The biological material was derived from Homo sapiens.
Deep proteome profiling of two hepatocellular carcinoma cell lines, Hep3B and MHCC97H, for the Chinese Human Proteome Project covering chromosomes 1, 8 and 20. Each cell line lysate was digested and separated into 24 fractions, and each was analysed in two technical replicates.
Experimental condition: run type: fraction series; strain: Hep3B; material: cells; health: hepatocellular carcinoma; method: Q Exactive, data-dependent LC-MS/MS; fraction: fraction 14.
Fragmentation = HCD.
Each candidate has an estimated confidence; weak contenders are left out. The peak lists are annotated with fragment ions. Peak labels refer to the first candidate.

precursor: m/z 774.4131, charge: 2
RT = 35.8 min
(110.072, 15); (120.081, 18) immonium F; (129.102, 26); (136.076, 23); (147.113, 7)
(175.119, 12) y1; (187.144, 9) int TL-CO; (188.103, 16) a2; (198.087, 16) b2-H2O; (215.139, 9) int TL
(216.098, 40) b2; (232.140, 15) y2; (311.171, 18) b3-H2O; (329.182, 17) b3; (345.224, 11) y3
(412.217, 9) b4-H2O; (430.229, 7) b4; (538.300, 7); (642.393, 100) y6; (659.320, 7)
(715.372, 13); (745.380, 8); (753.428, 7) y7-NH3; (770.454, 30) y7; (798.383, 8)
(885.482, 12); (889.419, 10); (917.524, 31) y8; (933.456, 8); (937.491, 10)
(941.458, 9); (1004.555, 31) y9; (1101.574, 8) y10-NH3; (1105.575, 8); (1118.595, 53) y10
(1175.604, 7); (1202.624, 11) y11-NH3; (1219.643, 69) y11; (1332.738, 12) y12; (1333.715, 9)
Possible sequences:
* NTLTNSFQPSLLGR (0.99)
Chemical formula: C67H110N20O22
Neutral mass: 1546.812 Da